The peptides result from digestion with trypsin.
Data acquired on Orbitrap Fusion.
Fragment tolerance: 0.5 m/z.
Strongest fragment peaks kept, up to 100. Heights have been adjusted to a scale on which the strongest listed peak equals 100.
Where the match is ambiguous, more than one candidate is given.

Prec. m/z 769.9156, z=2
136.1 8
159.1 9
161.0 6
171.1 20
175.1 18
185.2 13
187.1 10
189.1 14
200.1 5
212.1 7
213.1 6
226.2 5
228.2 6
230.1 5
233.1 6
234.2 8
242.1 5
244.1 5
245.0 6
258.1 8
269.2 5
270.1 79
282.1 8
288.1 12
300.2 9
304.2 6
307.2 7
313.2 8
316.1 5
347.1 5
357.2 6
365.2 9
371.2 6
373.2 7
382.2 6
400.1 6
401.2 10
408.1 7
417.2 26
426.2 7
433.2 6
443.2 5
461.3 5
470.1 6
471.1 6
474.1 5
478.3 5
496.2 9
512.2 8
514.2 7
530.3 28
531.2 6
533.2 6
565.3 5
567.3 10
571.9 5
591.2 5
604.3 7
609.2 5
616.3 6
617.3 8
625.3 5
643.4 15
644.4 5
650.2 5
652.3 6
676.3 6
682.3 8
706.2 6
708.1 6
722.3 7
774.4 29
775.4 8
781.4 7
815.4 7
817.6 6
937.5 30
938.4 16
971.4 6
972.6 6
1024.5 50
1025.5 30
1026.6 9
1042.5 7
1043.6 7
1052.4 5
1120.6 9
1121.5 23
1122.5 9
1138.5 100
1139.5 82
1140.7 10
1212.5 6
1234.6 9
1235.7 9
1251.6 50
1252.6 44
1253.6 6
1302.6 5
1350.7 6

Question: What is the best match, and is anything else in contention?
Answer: TSVINSYMIILER, almost certain

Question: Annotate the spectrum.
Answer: y1 +R 175.1 | y2 +E 304.2 | y3 +L 417.2 | y4 +I 530.3 | y5 +I 643.4 | y6 +M 774.4 | y7 +Y 937.5 | y8 +S 1024.5 | y9 +N 1138.5 | y10 +I 1251.6 | y11 +V 1350.7 | b2 +TS 189.1 | b3 +V 288.1 | b4 +I 401.2 | b11 1235.7 | y3-NH3 400.1 | y9-H2O 1120.6 | y9-NH3 1121.5 | y10-NH3 1234.6 | b2-H2O 171.1 | b3-H2O 270.1 | a2 161.0 | a4 373.2 | imm. Y 136.1 | y4 isotope 531.2 | y5 isotope 644.4 | y6 isotope 775.4 | y7 isotope 938.4 | y8 isotope 1025.5 | y9 isotope 1139.5 | y10 isotope 1252.6